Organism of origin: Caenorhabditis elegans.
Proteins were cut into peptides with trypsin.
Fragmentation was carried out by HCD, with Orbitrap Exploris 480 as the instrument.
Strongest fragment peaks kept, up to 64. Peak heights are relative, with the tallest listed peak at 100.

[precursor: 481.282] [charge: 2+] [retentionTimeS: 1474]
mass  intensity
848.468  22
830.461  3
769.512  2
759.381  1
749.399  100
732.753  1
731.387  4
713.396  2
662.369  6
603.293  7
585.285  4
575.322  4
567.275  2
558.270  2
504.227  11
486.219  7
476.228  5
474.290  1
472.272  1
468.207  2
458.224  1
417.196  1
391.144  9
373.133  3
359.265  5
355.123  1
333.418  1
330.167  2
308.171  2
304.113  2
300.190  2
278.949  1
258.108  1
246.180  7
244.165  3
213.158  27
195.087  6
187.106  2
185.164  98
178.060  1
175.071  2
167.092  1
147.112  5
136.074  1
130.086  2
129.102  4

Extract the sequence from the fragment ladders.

From precursor m/z 481.282 and charge 2+, the neutral mass comes to 960.549 Da.

From a start of water plus a proton (19.018), the y ions read from the C-terminal end:
y1 147.112: +128.094 = K
y2 246.180: +99.068 = V
y3 359.265: +113.085 = L/I
y4 474.290: +115.025 = D
y6 662.369: +188.079 = a gap that could be G + M, or S + T
y7 749.399: +87.030 = S
y8 848.468: +99.069 = V
Remainder from the last y ion to MH+: 113.09 = L/I

b fragments, read from the N-terminus, starting with one proton (1.007):
b2 213.158: +212.151 = a gap that could be L/I + V
b3 300.190: +87.032 = S
b? 603.293: +303.103 = a stretch of undetermined residues
End of the b ladder to MH+ - H2O: 340.25 = a stretch of undetermined residues

That gives LVS<gap 188.079>DLVK; these steps do not settle the rest. I and L are not distinguished.

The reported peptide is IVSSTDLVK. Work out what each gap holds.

188.079 = ST (calculated 188.080)
Total: 960.549 Da calculated, 960.549 Da from the precursor.

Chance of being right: 99%
Fragment annotation:
- y1-H2O+, 129.102
- y1-NH3+, 130.086
- y1+, 147.112
- internal SS, 175.071
- a2+, 185.164
- internal VS, 187.106
- b2+, 213.158
- y2+, 246.180
- b3+, 300.190
- internal STD, 304.113
- internal TDL, 330.167
- y3+, 359.265
- internal SSTD, 391.144
- internal STDL, 417.196
- parent-H2O++, 472.272
- y4+, 474.290
- b6-H2O+, 585.285
- b6+, 603.293
- y6+, 662.369
- y7-H2O+, 731.387
- y7+, 749.399
- y8-H2O+, 830.461
- y8+, 848.468